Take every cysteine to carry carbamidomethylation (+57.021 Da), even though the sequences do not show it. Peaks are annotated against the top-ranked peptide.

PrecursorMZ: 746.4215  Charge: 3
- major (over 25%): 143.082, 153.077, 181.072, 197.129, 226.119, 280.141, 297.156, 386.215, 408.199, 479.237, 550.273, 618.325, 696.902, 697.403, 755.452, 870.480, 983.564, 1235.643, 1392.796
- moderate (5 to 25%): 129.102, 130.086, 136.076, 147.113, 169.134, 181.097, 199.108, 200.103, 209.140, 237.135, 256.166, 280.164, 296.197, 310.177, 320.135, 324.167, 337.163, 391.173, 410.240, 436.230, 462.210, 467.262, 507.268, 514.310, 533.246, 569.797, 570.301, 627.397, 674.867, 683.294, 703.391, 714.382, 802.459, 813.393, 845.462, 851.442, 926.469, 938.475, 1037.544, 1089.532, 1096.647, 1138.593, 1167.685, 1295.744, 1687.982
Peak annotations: internal AA = 143.082 | a(1) = 153.077 | internal PV-CO = 169.134 | b(1) = 181.072 | internal PV = 197.129 | internal QA = 200.103 | internal PQ = 226.119 | b(2) = 280.141 | internal PVV = 296.197 | internal PQA = 297.156 | b(7) 2+ = 324.167 | b(3) = 337.163 | y(4) = 386.215 | b(4) = 408.199 | internal PQAL = 410.240 | b(5) = 479.237 | y(5) = 514.310 | b(6) = 550.273 | y(6) = 627.397 | y(13) 2+ = 696.902 | y(13) 2+ M+1 = 697.403 | y(7) = 755.452 | b(9) = 845.462 | y(8) = 870.480 | y(9) = 983.564 | y(10) = 1096.647 | y(11) = 1167.685 | y(12) = 1295.744 | y(13) = 1392.796 | y(16) = 1687.982
First choice: [+43.0058]-HVGAAAPVVPQALIDQLKPGGR (very strong, 99%)
Monoisotopic mass: 2236.2440 Da; Matched intensity: 64%; Bond coverage: 17 of 21; Protein match: Protein-L-isoaspartate(D-aspartate) O-methyltransferase (PCMT1, P22061); Organism: Homo sapiens; Measured neutral mass: 2236.243 Da; Order taken from the database: P19-R22

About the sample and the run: The sample under study is from Homo sapiens. Fragmentation method: HCD.